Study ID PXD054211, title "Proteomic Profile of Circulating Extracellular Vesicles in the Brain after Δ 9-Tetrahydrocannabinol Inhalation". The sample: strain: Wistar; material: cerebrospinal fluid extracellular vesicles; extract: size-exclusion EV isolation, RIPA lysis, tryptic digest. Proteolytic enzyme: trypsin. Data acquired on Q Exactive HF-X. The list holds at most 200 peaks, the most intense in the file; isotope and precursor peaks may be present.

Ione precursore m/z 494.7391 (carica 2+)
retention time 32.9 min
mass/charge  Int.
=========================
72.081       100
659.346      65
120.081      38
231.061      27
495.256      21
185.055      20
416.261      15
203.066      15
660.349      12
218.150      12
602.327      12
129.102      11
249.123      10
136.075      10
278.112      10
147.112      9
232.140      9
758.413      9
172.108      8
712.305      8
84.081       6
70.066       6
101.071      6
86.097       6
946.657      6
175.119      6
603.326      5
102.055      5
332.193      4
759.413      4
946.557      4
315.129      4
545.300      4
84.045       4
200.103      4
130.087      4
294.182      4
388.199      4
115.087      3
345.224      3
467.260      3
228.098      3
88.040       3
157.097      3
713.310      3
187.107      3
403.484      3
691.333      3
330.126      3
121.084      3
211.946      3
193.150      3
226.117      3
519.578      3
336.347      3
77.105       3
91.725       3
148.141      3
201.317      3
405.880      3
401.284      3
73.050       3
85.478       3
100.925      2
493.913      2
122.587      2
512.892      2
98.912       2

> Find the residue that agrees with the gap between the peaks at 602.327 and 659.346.
Observed difference: 57.019. Matching residue: glycine (G). Residue mass: 57.021.

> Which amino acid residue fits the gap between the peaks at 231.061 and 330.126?
The interval measures 99.065 and matches valine (V), residue mass 99.068.

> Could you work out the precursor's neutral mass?
In daltons, 987.464, from (m/z − 1.00728) × 2.

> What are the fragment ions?
175.12 (y1 +R), 232.14 (y2 +G), 345.22 (y3 +L), 416.26 (y4 +A), 545.30 (y5 +E), 602.33 (y6 +G), 659.35 (y7 +G), 758.41 (y8 +V), 231.06 (b2 +DD), 330.13 (b3 +V), 88.04 (a1), 203.07 (a2), 129.10 (internal VG-CO), 157.10 (internal VG), 315.13 (internal GGEA), 72.08 (V immonium), 84.05 (E-H2O immonium), 86.10 (L/I immonium), 102.06 (E immonium), 603.33 (y6 isotope), 660.35 (y7 isotope), 759.41 (y8 isotope)

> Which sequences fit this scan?
DDVGGEALGR
Estimated confidence: 0.99

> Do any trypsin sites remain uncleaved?
Zero.

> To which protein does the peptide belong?
Hemoglobin subunit beta-1 (Hbb, P02091), residues 22 to 31; the same sequence is also encoded elsewhere (other genes: 1).

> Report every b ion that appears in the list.
b2 and b3.

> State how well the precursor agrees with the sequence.
Using the theoretical m/z of 494.7383, one obtains an error of +1.5 ppm.